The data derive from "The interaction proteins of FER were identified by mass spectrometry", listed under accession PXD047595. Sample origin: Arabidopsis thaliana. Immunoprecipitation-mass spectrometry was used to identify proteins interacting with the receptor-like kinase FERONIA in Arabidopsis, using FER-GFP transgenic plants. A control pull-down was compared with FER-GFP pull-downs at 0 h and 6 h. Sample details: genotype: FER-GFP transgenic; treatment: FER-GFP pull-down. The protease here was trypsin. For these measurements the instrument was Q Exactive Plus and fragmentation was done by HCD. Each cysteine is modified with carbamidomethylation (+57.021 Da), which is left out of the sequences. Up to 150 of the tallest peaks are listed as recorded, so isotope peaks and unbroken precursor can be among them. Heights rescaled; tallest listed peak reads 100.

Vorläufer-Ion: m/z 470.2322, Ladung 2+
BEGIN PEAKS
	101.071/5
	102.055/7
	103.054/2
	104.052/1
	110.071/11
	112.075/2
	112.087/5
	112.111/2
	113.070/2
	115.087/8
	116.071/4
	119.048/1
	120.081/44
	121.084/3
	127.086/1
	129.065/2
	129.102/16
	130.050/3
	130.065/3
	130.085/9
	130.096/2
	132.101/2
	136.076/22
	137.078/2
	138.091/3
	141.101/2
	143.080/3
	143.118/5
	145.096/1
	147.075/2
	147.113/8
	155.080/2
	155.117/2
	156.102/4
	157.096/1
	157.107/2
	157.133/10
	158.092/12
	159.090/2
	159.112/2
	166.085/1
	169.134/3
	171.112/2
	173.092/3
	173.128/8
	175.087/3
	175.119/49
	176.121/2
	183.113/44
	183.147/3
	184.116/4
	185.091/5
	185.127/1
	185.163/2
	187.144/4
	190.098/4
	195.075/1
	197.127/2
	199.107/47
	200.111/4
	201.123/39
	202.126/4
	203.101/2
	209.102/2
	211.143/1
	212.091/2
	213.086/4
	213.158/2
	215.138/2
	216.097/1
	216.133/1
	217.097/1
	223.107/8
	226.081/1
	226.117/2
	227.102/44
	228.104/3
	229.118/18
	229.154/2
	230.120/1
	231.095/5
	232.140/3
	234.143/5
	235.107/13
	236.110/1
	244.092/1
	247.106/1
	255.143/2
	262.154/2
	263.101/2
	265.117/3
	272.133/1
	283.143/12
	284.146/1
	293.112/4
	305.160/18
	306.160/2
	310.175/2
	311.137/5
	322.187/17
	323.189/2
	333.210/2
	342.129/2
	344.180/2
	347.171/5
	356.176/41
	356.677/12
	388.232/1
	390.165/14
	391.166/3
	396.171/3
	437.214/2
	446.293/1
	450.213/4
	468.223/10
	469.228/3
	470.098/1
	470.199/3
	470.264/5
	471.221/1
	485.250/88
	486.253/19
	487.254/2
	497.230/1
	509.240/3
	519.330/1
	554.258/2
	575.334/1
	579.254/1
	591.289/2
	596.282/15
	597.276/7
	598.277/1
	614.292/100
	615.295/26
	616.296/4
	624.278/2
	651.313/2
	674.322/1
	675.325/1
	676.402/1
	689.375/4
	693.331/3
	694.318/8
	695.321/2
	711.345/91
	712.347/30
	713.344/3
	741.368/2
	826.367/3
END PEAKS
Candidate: LDPEYFR
Probability: 99%
Formula: C44H62N10O13 | Precursor mass error: +0.1 ppm | Cleavages seen: 6 of 6 | Cleavage: one end was not made by the enzyme | Order not fixed by the main ion series: none
Matched peaks:
m/z 102.055: imm(E)
m/z 112.087: imm(R-17)
m/z 120.081: imm(F)
m/z 121.084: imm(F) M+1
m/z 136.076: imm(Y)
m/z 137.078: imm(Y) M+1
m/z 157.107: y1-18
m/z 158.092: y1-17
m/z 175.119: y1
m/z 176.121: y1 M+1
m/z 185.091: internal DP-28
m/z 199.107: internal PE-28
m/z 200.111: internal PE-28 M+1
m/z 201.123: a2
m/z 202.126: a2 M+1
m/z 213.086: internal DP
m/z 227.102: internal PE
m/z 228.104: internal PE M+1
m/z 229.118: b2
m/z 230.120: b2 M+1
m/z 265.117: internal EY-28
m/z 283.143: internal YF-28
m/z 284.146: internal YF-28 M+1
m/z 293.112: internal EY
m/z 305.160: y2-17
m/z 306.160: y2-17 M+1
m/z 311.137: internal YF
m/z 322.187: y2
m/z 323.189: y2 M+1
m/z 342.129: internal DPE
m/z 347.171: y5-18^2+
m/z 356.176: y5^2+
m/z 356.677: y5^2+ M+1
m/z 390.165: internal PEY
m/z 391.166: internal PEY M+1
m/z 468.223: y3-17
m/z 469.228: y3-17 M+1
m/z 485.250: y3
m/z 486.253: y3 M+1
m/z 487.254: y3 M+2
m/z 596.282: y4-18
m/z 614.292: y4
m/z 615.295: y4 M+1
m/z 616.296: y4 M+2
m/z 693.331: y5-18
m/z 694.318: y5-17
m/z 695.321: y5-17 M+1
m/z 711.345: y5
m/z 712.347: y5 M+1
m/z 713.344: y5 M+2
m/z 826.367: y6